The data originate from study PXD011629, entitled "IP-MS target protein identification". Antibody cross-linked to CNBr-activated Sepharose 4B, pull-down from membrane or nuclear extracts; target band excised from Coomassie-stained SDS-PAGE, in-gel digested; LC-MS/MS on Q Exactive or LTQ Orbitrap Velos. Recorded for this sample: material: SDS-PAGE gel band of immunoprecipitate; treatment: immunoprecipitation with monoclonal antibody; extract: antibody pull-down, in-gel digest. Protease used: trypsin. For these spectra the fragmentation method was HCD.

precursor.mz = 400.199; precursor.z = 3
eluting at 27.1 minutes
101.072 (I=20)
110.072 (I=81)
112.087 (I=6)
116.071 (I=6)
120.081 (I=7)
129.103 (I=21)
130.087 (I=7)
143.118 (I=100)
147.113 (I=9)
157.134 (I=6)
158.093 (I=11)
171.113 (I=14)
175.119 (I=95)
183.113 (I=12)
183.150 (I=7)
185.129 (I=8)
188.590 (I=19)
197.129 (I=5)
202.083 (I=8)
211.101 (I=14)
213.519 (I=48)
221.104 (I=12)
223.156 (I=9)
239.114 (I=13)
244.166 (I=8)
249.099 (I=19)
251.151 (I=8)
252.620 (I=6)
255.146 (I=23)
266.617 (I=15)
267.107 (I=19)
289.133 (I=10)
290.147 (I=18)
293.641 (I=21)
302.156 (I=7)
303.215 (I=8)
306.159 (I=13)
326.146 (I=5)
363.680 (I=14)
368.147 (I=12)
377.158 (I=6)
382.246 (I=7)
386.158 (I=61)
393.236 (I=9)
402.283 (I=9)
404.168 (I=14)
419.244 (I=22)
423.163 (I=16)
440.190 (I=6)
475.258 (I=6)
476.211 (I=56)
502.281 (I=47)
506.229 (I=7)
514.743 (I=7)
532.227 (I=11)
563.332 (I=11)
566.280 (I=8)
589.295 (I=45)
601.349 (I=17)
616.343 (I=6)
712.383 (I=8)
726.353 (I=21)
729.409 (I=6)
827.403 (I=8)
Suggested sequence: GLNSTHIGEDR
ID confidence: very high, 99%
Alternative assignments: none close
Formula: C48H79N17O19 | Monoisotopic mass: 1197.5738 Da | Intensity explained: 47% | Cleavages seen: 7 of 10 | Observed mass: 1197.575 Da | Order not fixed by the main ion series: G1-L2, N3-S4, G8-E9
Peak identities:
| m/z | ion |
|---|---|
| 110.072 | imm. H |
| 112.087 | imm. R-NH3 |
| 143.118 | a2+ |
| 158.093 | y1-NH3+ |
| 171.113 | b2+ |
| 175.119 | y1+ |
| 202.083 | int. NS |
| 221.104 | int. TH-H2O |
| 223.156 | int. HI-CO |
| 239.114 | int. TH |
| 251.151 | int. HI |
| 290.147 | y2+ |
| 326.146 | int. STH |
| 363.680 | y6++ |
| 440.190 | int. NSTH |
| 476.211 | y4+ |
| 506.229 | y9-NH3++ |
| 514.743 | y9++ |
| 589.295 | y5+ |
| 726.353 | y6+ |
| 827.403 | y7+ |